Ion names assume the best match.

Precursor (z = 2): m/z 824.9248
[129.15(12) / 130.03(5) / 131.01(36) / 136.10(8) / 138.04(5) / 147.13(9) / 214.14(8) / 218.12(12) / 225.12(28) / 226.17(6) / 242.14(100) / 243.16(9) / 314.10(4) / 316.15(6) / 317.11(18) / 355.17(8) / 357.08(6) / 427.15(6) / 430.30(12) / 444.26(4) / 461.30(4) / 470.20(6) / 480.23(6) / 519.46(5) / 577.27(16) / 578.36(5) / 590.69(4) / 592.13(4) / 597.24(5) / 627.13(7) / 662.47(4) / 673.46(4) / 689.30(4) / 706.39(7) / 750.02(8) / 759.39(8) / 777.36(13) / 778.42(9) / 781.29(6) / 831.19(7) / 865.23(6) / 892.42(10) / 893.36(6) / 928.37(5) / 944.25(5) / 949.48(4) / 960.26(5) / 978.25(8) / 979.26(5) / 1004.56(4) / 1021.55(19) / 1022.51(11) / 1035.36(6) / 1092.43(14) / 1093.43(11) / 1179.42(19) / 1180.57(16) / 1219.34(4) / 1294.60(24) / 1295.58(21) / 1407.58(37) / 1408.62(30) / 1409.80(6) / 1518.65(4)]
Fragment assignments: b_2 at 242.14, y_13 at 1407.58, y_13 iso1 at 1408.62, b_2-NH3 at 225.12, y_12 at 1294.60, y_12 iso1 at 1295.58, y_11 at 1179.42, y_9 at 1021.55, y_3 at 317.11, y_5 at 577.27, y_11 iso1 at 1180.57, y_10 at 1092.43, y_7 at 777.36, y_1-H2O at 129.15, y_4 at 430.30, y_2 at 218.12, y_9 iso1 at 1022.51, y_10 iso1 at 1093.43, y_8 at 892.42, y_1 at 147.13, y_7-H2O or y_14-H2O^2 at 759.39, a_2 at 214.14, b_3 at 355.17, y_6 at 706.39, y_8 iso1 at 893.36, b_4 at 470.20, y_5 iso1 at 578.36, y_14-NH3 at 1518.65, y_9-NH3 at 1004.56, y_6-NH3 at 689.30
Match: LQLDSAEDAEFIVAK
ID confidence: 0.99
Not ruled out: none in contention
Modified residues: none | Theoretical neutral mass: 1647.8356 Da | Error: -0.3 ppm | Bond coverage: 13 of 14 | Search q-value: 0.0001 | Residues the ladder does not order: L1-Q2

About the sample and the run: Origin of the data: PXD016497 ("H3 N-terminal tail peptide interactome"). organism=Xenopus laevis. The sample: material: egg extract; extract: biotinylated H3.3 N-terminal tail peptide pull-down, streptavidin beads. The digestion used trypsin. Mass spectrometer Orbitrap Fusion, fragmentation HCD. Fragment tolerance: 0.5 m/z.